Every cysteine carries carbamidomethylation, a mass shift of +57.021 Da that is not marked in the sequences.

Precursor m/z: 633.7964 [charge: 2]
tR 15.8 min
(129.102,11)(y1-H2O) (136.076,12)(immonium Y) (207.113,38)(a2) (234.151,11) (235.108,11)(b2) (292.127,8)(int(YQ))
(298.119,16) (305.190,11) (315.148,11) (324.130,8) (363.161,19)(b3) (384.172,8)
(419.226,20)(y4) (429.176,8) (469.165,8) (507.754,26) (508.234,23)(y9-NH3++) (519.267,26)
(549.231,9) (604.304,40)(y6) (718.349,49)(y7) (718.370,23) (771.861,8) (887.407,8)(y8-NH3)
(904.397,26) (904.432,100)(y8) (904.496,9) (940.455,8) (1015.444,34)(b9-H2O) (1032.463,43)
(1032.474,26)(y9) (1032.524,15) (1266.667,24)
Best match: AYQWNGQNASK
Confidence: secure
Chemical formula: C55H79N17O18
Mass error: -0.5 ppm
Cleavages seen: 5 of 10
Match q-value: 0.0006
Order taken from the database: A1-Y2, G6-Q7, N8-K11

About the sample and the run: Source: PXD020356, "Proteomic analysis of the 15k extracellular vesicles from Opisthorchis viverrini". This one is from Opisthorchis viverrini. Proteolytic enzyme: trypsin. Spectra were acquired on TripleTOF 6600.